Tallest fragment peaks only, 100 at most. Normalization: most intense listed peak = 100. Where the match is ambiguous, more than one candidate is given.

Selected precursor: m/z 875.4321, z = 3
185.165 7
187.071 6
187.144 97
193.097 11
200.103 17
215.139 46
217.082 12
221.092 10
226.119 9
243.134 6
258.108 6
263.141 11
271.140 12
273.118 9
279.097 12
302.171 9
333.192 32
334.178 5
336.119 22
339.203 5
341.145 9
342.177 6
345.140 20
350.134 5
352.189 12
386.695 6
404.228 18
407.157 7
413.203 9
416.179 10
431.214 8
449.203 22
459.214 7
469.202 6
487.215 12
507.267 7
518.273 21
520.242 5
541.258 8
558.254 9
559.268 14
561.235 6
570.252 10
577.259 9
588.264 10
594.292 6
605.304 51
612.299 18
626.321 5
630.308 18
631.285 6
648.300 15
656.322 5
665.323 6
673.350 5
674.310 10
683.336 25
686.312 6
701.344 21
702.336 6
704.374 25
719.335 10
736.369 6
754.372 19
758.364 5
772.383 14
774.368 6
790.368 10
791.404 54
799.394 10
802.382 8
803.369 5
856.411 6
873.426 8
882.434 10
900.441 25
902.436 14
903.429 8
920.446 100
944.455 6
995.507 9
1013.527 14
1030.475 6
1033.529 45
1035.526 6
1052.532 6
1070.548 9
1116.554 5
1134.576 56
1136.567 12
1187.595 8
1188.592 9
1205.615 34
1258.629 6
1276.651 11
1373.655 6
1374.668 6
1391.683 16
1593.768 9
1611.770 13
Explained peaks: [(333.192, "y2"), (404.228, "y3"), (518.273, "y4"), (605.304, "y5"), (704.374, "y6"), (791.404, "y7"), (920.446, "y8"), (1033.529, "y9"), (1134.576, "y10"), (1205.615, "y11"), (1276.651, "y12"), (1391.683, "y13"), (1611.770, "y15"), (215.139, "b2"), (302.171, "b3"), (431.214, "b4"), (559.268, "b5"), (630.308, "b6"), (701.344, "b7"), (772.383, "b8"), (900.441, "b9"), (1013.527, "b10"), (1070.548, "b11"), (902.436, "y8-H2O"), (903.429, "y8-NH3"), (1187.595, "y11-H2O"), (1188.592, "y11-NH3"), (413.203, "b4-H2O"), (541.258, "b5-H2O"), (612.299, "b6-H2O"), (683.336, "b7-H2O"), (754.372, "b8-H2O"), (882.434, "b9-H2O"), (995.507, "b10-H2O"), (1052.532, "b11-H2O"), (187.144, "a2"), (673.350, "a7"), (187.071, "internal DA"), (193.097, "internal GY-CO"), (200.103, "internal QA"), (217.082, "internal SE"), (221.092, "internal GY"), (243.134, "internal IE"), (258.108, "internal EQ"), (271.140, "internal QAA"), (273.118, "internal SNA"), (279.097, "internal YD"), (334.178, "internal LGY"), (336.119, "internal GYD"), (342.177, "internal QAAA"), (345.140, "internal SEQ"), (350.134, "internal YDA"), (407.157, "internal GYDA"), (416.179, "internal SEQA"), (449.203, "internal LGYD")]
Putative IDs:
1. TISEQAAAQLGYDAATIESVSNAWK | high, 99%
PTMs: none
Elemental formula: C114H178N30O41
Monoisotopic mass: 2623.2766 Da
Intensity explained: 76%
Cleavages seen: 22 of 24
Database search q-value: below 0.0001
From protein: Matrix-associated zinc metalloprotease FibA (fibA, Q1CZD2)
Position in protein: 490-514

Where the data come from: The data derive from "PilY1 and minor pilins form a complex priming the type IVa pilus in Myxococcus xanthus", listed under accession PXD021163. Sample organism: Myxococcus xanthus DK 1622. Sample details: strain: DK1622 derivative. Digestion was done with trypsin. Mass spectrometer: Q Exactive.